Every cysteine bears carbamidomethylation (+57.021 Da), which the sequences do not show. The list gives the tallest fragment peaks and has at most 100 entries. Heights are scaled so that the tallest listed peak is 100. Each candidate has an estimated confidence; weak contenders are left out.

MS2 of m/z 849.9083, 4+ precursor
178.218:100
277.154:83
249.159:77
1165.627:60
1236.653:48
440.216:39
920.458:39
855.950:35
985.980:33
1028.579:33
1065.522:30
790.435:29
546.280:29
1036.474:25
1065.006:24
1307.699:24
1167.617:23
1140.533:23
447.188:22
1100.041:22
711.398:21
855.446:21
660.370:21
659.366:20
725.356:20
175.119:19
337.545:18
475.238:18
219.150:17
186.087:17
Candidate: LYYLN(deam)GIECAASAMEMSAIAAHNAALLAYHR
Match confidence: 0.40
Measured neutral mass: 3395.604 Da
Peaks accounted for: 175.119 (y(1)) | 475.238 (y(3)) | 546.280 (y(4)) | 659.366 (y(5)) | 1028.579 (y(9)) | 1165.627 (y(10)) | 1236.653 (y(11)) | 1307.699 (y(12)) | 855.446 (y(16)²⁺) | 1100.041 (y(21)²⁺) | 277.154 (b(2)) | 440.216 (b(3)) | 725.356 (b(6)) | 249.159 (a(2)) | 186.087 (int NA) | 855.950 (y(16)²⁺ iso1)

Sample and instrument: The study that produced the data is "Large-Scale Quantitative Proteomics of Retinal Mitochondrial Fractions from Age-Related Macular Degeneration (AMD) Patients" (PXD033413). Biological source: Homo sapiens. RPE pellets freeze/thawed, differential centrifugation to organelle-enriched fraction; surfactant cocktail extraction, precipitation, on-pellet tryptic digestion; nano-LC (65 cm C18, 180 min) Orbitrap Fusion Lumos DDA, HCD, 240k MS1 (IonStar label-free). Sample conditions: material: retinal pigment epithelium, organelle-enriched fraction; clinical group: early AMD (Minnesota Grading System stage 2). Digestion was done with trypsin. Run on Orbitrap Fusion Lumos.